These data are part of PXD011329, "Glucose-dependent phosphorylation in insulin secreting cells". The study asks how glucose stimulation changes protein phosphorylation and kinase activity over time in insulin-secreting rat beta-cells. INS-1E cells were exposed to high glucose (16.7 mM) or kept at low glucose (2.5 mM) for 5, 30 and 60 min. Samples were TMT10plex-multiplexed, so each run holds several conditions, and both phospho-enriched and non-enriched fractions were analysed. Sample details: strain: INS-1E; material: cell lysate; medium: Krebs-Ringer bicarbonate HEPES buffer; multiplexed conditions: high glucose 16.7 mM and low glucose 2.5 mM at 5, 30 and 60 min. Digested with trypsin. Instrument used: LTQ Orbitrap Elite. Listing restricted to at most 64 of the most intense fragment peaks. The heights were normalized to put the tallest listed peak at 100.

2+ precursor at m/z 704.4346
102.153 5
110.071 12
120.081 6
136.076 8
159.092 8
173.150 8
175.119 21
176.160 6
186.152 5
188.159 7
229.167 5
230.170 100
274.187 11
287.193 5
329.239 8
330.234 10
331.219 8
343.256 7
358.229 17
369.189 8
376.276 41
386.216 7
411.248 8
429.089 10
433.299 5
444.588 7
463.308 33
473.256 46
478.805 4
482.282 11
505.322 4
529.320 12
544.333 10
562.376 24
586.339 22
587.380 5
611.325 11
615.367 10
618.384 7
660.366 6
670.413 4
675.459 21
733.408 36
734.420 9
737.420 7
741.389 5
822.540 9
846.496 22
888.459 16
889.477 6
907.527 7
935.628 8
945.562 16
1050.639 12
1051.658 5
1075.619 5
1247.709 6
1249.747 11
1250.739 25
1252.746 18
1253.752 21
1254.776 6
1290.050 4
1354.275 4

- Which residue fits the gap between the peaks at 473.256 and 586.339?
  Spacing 113.083 -> leucine or isoleucine (L/I), residue mass 113.084.

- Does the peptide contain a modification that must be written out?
  Yes. Modification list: a TMT 6/10/11-plex tag on the N-terminus and a TMT 6/10/11-plex tag on K8.

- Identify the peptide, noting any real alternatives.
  {"[+229.1629]-QDLFIVSK[+229.1629]": 0.99}

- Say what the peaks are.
  120.081 imm. F, 230.170 cleaved tag, 330.234 a1, 358.229 b1, 376.276 y1, 463.308 y2, 473.256 b2, 562.376 y3, 586.339 b3, 675.459 y4, 733.408 b4, 846.496 b5, 945.562 b6, 1050.639 y7

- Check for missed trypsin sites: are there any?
  No site was missed.

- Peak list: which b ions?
  b1, b2, b3, b4, b5 and b6.